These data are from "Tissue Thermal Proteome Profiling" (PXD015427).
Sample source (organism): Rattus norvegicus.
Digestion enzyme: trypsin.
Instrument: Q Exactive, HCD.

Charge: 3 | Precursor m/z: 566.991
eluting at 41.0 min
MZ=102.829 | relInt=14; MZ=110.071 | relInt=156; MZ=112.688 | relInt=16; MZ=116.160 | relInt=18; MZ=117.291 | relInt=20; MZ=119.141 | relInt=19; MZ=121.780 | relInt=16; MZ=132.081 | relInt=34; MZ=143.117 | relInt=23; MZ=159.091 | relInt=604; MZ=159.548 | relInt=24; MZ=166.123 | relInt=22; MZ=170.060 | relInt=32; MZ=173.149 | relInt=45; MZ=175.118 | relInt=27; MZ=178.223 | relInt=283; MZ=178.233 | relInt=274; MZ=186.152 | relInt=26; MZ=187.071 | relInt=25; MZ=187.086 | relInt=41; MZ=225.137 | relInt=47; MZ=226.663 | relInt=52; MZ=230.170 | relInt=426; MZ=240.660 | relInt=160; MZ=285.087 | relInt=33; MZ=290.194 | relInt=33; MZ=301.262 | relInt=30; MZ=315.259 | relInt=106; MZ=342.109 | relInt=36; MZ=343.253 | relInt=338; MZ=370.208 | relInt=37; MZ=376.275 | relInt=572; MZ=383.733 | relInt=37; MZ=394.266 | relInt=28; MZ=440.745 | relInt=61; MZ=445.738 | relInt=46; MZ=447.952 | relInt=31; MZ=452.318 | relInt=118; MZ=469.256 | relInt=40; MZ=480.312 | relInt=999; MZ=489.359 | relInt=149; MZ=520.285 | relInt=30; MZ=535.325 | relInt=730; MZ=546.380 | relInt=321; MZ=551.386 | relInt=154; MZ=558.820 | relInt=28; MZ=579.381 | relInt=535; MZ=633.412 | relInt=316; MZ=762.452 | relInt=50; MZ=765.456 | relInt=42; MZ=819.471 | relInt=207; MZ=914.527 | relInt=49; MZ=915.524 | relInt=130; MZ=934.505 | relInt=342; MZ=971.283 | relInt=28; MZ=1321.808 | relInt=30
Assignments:
376.275: y1+
489.359: y2+
546.380: y3+
633.412: y4+
762.452: y5+
819.471: y6+
934.505: y7+
343.253: b1+
480.312: b2+
240.660: b2++
579.381: b3+
290.194: b3++
765.456: b4+
440.745: b5++
469.256: b6++
315.259: a1+
452.318: a2+
551.386: a3+
187.071: GE internal
110.071: imm(H)
159.091: imm(W)
230.170: tag ion
Assignment: [+229.1629]-IHVWN[+0.9840]GESGIK[+229.1629] [secure]
PTMs: a TMT 6/10/11-plex tag on the N-terminus, deamidation on N5 and a TMT 6/10/11-plex tag on K11 | Molecular formula: C72[13C]8H125N17[15N]2O21 | Monoisotopic mass: 1697.9507 Da | Explained intensity: 71% | Backbone bonds with an ion: 10 of 10 | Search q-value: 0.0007 | Measured neutral mass: 1697.951 Da | Residues the ladder does not order: none